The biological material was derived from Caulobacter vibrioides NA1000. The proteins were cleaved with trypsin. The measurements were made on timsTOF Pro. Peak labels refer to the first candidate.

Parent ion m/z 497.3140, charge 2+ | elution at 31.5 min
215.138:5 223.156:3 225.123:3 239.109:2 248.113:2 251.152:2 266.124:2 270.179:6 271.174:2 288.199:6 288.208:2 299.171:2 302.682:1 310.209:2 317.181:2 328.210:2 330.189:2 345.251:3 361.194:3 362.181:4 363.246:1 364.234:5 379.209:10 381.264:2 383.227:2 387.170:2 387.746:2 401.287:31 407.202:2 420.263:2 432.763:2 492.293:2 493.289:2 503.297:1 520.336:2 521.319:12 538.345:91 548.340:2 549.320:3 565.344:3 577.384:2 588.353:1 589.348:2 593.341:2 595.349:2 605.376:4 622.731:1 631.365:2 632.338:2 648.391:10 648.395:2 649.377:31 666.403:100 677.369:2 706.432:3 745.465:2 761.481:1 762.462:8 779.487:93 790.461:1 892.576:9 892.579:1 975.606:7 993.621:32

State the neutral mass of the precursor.
Using (m/z − 1.00728) × 2, the mass is 992.613 Da.

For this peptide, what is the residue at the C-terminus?
Residue: arginine (R).

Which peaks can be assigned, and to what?
y2 +IR 288.20
y3 +L 401.29
y4 +H 538.35
y5 +Q 666.40
y6 +I 779.49
y7 +L 892.58
b2 +TL 215.14
b5 +IQH 593.34
b6 +L 706.43
y2-NH3 271.17
y4-H2O 520.34
y4-NH3 521.32
y5-NH3 649.38
y6-NH3 762.46
b3-H2O 310.21
a5 565.34
precursor 993.62
internal-HL-CO 223.16
internal-HL 251.15
internal-QH 266.12
internal-HLI 364.23
internal-IQH 379.21
internal-LIQH 492.29

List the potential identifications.
1. TLIQHLIR (prob. 99%)

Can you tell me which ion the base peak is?
m/z 666.403 is labelled y5, which refers to the last 5 residues (QHLIR), charge 1+.